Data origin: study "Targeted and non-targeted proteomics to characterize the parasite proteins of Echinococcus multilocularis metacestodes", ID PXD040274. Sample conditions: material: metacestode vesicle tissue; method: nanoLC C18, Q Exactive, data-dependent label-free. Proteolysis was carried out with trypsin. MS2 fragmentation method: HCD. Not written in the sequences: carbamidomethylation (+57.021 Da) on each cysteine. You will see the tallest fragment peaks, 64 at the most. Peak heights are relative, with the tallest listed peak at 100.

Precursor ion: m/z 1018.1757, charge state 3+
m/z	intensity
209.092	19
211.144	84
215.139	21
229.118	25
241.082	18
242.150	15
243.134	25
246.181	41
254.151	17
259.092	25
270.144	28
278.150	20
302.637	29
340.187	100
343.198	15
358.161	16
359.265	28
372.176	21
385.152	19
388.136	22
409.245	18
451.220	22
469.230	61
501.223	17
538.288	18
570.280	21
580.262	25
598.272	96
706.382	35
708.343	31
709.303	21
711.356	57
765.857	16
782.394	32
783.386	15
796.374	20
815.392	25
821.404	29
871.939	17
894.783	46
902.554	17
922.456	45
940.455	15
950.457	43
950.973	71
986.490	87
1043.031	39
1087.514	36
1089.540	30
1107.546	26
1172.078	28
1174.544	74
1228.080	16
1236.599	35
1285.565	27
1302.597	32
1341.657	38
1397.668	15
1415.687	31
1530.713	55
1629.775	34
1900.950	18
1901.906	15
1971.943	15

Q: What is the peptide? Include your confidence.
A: TAPTPLEEEIAGTLVDLQSHEDMSELVK
Certainty: very high

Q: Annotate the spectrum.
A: internal PL 211.144 | internal TL 215.139 | internal DL 229.118 | internal EE-H2O 241.082 | a(3) 242.150 | internal LE 243.134 | y(2) 246.181 | internal EE 259.092 | b(3) 270.144 | internal PLE 340.187 | internal IAGT 343.198 | y(3) 359.265 | internal LEE 372.176 | internal EEE 388.136 | internal PTPL 409.245 | internal PLEE 469.230 | internal LEEE 501.223 | internal PTPLE 538.288 | internal PLEEE 598.272 | y(6) 706.382 | y(12)++ 708.343 | internal PLEEEI 711.356 | y(13)++ 765.857 | y(14)++ 815.392 | y(7) 821.404 | y(15)++ 871.939 | y(16)++ 922.456 | y(8) 950.457 | y(17)++ 950.973 | y(18)++ 986.490 | y(19)++ 1043.031 | y(9) 1087.514 | y(20)++ 1107.546 | y(21)++ 1172.078 | y(10) 1174.544 | y(22)-NH3++ 1228.080 | y(22)++ 1236.599 | y(11)-NH3 1285.565 | y(11) 1302.597 | y(24)++ 1341.657 | y(12)-H2O 1397.668 | y(12) 1415.687 | y(13) 1530.713 | y(14) 1629.775 | y(17) 1900.950 | y(18) 1971.943

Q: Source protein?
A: 40S ribosomal protein S7 (EmuJ_000844100, A0A068YER8), residues 12 to 39.

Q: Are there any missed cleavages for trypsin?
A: None were missed.

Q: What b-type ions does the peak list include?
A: b3.